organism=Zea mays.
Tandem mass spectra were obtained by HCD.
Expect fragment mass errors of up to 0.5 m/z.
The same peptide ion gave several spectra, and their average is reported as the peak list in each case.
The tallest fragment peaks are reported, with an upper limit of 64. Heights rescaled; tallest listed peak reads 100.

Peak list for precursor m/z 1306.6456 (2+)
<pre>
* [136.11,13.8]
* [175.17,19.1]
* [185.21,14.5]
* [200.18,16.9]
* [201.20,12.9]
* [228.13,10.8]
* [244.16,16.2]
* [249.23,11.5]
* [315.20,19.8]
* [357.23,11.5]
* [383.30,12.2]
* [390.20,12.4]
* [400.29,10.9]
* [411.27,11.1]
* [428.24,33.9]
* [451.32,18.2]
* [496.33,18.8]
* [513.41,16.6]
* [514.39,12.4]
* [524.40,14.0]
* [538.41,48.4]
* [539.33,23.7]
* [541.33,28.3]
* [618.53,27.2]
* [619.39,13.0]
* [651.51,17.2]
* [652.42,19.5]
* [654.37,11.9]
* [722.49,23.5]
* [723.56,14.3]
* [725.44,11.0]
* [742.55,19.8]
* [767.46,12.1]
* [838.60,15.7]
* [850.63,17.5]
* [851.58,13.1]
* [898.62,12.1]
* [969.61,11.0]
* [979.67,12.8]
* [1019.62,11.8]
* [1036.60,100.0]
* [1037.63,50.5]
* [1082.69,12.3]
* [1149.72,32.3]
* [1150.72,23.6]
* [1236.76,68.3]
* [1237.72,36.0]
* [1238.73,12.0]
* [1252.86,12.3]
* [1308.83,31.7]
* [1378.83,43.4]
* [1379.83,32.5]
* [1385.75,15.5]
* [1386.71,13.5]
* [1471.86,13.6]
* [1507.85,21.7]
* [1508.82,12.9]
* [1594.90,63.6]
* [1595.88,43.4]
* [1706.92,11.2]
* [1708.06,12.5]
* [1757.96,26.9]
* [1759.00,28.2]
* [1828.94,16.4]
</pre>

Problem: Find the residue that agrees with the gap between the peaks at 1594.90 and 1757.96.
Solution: The residue mass of tyrosine (Y) is 163.06, which matches the gap of 163.06.

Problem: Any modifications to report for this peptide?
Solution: None.

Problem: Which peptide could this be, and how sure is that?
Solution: LAENIQDAYSEAASIGEQAISYIR (secure)

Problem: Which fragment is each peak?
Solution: 136.11 -> Y immonium; 175.17 -> y1; 185.21 -> b2; 400.29 -> a4; 411.27 -> b4-NH3; 428.24 -> b4; 451.32 -> y3; 513.41 -> a5; 524.40 -> b5-NH3; 538.41 -> y4; 541.33 -> b5; 651.51 -> y5; 652.42 -> b6-NH3; 654.37 -> y12 2+; 722.49 -> y6; 723.56 -> y6 isotope; 767.46 -> b7-NH3; 838.60 -> b8-NH3; 850.63 -> y7; 979.67 -> y8; 1019.62 -> y9-NH3; 1036.60 -> y9; 1037.63 -> y9 isotope; 1149.72 -> y10; 1150.72 -> y10 isotope; 1236.76 -> y11; 1237.72 -> y11 isotope; 1378.83 -> y13; 1379.83 -> y13 isotope; 1507.85 -> y14; 1508.82 -> y14 isotope; 1594.90 -> y15; 1595.88 -> y15 isotope; 1757.96 -> y16; 1759.00 -> y16 isotope; 1828.94 -> y17

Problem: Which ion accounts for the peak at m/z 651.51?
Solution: The peak at m/z 651.51 is assigned to y5, which represents the last 5 residues (ISYIR), charge 1+.

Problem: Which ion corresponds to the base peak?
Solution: The identity of the m/z 1036.60 peak is y9: the last 9 residues (GEQAISYIR), charge 1+.

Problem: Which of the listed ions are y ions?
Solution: y1, y3, y4, y5, y6, y7, y8, y9, y10, y11, y12, y13, y14, y15, y16 and y17.

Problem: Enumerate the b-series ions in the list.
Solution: b2, b4 and b5.